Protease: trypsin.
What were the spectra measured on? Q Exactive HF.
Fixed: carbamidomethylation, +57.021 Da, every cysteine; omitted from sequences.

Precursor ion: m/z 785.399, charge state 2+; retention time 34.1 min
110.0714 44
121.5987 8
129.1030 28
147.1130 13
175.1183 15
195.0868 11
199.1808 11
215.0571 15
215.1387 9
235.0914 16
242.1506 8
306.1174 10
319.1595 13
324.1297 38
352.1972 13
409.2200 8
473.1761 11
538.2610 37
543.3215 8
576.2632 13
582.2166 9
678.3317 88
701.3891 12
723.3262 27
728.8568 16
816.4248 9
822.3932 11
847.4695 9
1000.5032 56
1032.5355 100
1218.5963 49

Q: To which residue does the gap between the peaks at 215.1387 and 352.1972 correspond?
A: Measured gap 137.0585 versus residue mass 137.0589: a match to histidine (H).

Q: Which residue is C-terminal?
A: Residue: lysine (K).

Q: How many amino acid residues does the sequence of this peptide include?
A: Residues: 15.

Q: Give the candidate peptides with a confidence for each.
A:
* LTHGEPLVFGAEGDK	high, 99%

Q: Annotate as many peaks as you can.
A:
- 1032.5355: y10
- 678.3317: y13++
- 1218.5963: y12
- 110.0714: imm. H
- 324.1297: internal-HGE
- 538.2610: b5
- 129.1030: y1-H2O
- 723.3262: y7
- 728.8568: y14++
- 319.1595: y3
- 352.1972: b3
- 576.2632: y6
- 147.1130: y1
- 195.0868: internal-HG
- 822.3932: y8
- 306.1174: internal-HGE-H2O
- 847.4695: b8
- 215.1387: b2
- 409.2200: b4

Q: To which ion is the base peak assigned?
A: m/z 1032.5355 is due to y10, that is, the last 10 residues (PLVFGAEGDK), charge 1+.

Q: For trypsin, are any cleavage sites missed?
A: None were missed.

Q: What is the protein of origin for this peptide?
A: Oxidoreductase,beta-subunit (FRAAL1050, Q0RRV0), residues 246 to 260.

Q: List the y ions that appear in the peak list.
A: y1, y3, y6, y7, y8, y10, y12, y13 and y14.